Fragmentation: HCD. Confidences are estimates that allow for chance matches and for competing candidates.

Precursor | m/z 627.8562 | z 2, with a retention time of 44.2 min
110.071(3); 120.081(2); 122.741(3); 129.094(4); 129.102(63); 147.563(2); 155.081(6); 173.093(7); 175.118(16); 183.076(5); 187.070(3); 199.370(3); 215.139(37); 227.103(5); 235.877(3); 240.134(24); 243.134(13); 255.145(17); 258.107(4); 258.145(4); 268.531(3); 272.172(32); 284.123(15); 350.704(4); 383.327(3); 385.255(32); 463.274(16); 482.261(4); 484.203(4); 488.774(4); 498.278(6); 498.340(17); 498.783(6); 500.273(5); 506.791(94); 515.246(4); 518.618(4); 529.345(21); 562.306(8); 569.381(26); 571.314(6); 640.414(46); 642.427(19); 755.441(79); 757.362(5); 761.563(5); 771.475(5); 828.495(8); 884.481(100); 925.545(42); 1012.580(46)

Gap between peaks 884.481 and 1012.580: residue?
Difference 128.099, in line with lysine (K) (residue mass 128.095).

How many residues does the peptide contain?
11 residues.

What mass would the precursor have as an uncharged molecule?
Result 1253.698 Da; calc: (m/z − 1.00728) × 2.

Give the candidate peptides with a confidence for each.
- LEKEDAALLPR [99%]

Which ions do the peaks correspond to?
y8 884.481
y9²⁺ 506.791
y7 755.441
y6 640.414
y9 1012.580
a2 215.139
y2 272.172
y3 385.255
y5 569.381
internal-EK-H2O 240.134
y2-NH3 255.145
y4 498.340
y1 175.118
b2 243.134
y10-H2O²⁺ 562.306
y10²⁺ 571.314
y9-NH3²⁺ isotope 498.783
y9-NH3²⁺ 498.278
b4 500.273
b7 757.362
internal-EK 258.145
b4-H2O 482.261
internal-DAA 258.107
internal-DA 187.070

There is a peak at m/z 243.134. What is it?
The identity of the m/z 243.134 peak is b2: the first 2 residues (LE), charge 1+.

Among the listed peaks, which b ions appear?
b2, b4 and b7.